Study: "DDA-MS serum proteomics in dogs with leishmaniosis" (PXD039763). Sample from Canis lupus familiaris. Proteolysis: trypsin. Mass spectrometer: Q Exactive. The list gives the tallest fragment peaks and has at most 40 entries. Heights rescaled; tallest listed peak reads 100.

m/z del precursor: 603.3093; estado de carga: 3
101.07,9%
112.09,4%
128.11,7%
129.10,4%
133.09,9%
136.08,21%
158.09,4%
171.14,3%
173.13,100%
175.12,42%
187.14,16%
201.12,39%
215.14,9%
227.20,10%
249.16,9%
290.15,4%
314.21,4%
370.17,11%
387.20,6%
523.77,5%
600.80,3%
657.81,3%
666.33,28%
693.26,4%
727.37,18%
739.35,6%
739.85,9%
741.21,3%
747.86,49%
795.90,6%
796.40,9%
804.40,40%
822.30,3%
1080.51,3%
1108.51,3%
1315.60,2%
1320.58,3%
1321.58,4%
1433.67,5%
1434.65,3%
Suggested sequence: TVIYGNNYRPSGVPDR (confident)
Modified residues: none
Matched intensity: 76%
Bond coverage: 8 of 15
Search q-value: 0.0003
Stretches of unproven order: T1-V2, G5-N7, Y8-R9, P10-V13
What each peak is: 112.09: R-NH3 immonium, 136.08: Y immonium, 158.09: y1-NH3, 173.13: a2, 175.12: y1, 201.12: b2, 290.15: y2, 314.21: b3, 370.17: y3-NH3, 387.20: y3, 523.77: y9^2+, 657.81: y12-NH3^2+, 666.33: y12^2+, 727.37: y7, 739.35: y13-NH3^2+, 739.85: y13-NH3^2+ iso1, 747.86: y13^2+, 804.40: y14^2+